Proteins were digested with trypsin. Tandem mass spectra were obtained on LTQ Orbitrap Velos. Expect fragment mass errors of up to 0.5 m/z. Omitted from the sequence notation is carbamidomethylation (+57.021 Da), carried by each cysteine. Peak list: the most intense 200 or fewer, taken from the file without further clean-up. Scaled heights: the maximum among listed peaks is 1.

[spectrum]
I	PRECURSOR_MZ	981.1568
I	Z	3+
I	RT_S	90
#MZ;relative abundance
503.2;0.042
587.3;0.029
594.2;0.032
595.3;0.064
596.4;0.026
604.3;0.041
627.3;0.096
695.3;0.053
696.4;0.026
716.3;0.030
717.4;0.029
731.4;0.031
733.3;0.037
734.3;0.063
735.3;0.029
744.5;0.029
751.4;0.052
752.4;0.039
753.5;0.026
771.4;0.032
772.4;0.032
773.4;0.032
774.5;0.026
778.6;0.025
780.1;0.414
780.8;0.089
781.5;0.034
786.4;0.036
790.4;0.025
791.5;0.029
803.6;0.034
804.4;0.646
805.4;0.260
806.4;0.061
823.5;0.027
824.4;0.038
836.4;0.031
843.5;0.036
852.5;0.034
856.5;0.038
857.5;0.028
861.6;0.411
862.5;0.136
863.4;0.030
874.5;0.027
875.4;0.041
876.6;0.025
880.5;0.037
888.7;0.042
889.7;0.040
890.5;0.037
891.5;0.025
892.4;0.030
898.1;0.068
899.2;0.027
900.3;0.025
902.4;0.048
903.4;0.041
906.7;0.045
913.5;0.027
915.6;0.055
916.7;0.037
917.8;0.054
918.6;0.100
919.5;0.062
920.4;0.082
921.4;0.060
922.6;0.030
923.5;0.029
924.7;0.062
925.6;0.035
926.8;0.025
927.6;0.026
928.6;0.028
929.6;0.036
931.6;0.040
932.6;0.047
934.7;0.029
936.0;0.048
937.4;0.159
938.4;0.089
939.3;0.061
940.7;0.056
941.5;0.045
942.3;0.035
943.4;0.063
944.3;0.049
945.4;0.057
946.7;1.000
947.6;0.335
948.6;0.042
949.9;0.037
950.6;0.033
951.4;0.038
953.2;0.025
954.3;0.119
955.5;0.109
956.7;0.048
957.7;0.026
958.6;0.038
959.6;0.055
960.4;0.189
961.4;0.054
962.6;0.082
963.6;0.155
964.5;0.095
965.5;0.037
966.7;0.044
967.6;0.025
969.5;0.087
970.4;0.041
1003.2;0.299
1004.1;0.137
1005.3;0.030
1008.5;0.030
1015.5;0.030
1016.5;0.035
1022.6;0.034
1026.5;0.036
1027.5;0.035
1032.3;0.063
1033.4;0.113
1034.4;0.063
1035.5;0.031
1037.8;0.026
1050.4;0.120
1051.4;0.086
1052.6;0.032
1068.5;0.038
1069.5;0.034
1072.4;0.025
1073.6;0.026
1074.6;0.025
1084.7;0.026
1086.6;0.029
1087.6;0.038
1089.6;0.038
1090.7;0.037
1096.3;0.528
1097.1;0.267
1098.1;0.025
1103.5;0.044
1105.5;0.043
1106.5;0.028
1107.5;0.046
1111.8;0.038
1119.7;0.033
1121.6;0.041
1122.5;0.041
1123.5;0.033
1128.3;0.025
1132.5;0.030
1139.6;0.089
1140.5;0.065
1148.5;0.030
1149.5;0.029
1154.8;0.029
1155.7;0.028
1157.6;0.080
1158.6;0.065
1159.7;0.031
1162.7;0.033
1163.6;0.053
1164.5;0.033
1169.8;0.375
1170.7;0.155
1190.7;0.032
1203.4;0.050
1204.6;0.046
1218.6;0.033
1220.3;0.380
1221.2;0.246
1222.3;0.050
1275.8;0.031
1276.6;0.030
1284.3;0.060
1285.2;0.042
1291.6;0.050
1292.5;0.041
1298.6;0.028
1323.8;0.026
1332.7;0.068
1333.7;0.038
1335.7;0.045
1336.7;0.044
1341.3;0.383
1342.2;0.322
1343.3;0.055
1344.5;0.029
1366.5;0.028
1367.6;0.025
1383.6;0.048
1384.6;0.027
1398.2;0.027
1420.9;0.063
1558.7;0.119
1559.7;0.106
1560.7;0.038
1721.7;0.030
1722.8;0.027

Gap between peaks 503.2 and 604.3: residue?
Taking the difference yields 101.1, in agreement with threonine (T), residue mass 101.0.

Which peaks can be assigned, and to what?
595.3 y5 | 960.4 y8 | 1291.6 y11 | 1558.7 y14 | 1721.7 y15 | 861.6 y15^2 | 946.7 y17^2 | 1003.2 y18^2 | 1096.3 y19^2 | 1169.8 y20^2 | 1220.3 y21^2 | 1341.3 y23^2 | 503.2 b4 | 604.3 b5 | 1050.4 b8 | 1383.6 b11 | 920.4 b7-NH3 | 1033.4 b8-NH3 | 780.1 y14^2 or y20^3 | 596.4 y5+i | 921.4 b7-NH3+i | 961.4 y8+i | 1034.4 b8-NH3+i | 1051.4 b8+i | 1292.5 y11+i | 1384.6 b11+i | 1559.7 y14+i | 1722.8 y15+i

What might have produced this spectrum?
IM[Oxidation]NQTFWIGIYPGLTTEHLDYVVSK
Confidence: secure, 99%